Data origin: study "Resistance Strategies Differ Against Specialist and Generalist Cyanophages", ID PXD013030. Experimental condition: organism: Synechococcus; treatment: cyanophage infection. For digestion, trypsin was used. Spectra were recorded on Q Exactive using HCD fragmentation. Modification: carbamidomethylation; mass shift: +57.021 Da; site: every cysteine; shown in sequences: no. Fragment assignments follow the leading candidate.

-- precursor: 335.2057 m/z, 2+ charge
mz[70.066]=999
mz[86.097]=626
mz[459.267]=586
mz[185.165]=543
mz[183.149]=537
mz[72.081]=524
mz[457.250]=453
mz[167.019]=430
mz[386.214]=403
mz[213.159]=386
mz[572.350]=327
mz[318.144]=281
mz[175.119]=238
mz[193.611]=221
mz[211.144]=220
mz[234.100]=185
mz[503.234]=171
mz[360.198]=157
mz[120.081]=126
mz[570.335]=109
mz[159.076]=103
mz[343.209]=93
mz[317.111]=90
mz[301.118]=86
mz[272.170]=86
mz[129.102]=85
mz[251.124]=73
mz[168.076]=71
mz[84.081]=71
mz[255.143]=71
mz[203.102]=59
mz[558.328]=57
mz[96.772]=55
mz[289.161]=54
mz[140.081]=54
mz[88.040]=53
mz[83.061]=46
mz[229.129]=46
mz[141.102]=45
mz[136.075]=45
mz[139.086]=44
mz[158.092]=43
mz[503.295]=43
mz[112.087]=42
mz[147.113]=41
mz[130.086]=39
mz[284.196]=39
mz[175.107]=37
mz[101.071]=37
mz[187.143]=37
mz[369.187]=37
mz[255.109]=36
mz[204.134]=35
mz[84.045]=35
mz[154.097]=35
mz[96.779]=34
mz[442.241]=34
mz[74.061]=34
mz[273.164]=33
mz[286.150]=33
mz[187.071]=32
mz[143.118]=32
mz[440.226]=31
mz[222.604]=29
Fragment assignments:
- y1, 175.119
- y3, 289.161
- y4, 386.214
- y4^2, 193.611
- y5, 457.250
- y5^2, 229.129
- y6, 570.335
- b2, 213.159
- b3, 284.196
- y1-NH3, 158.092
- y4-NH3, 369.187
- y5-NH3, 440.226
- a2, 185.165
- imm P, 70.066
- imm V, 72.081
- imm L/I, 86.097
- imm R-NH3, 112.087
Interpretation: VLAPGGR
Confidence: highly likely, 95%
Runners-up: none
PTMs: none
Molecular formula: C29H52N10O8
Theoretical neutral mass: 668.3970 Da
Backbone bonds with an ion: 5 of 6
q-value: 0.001
Order not fixed by the main ion series: none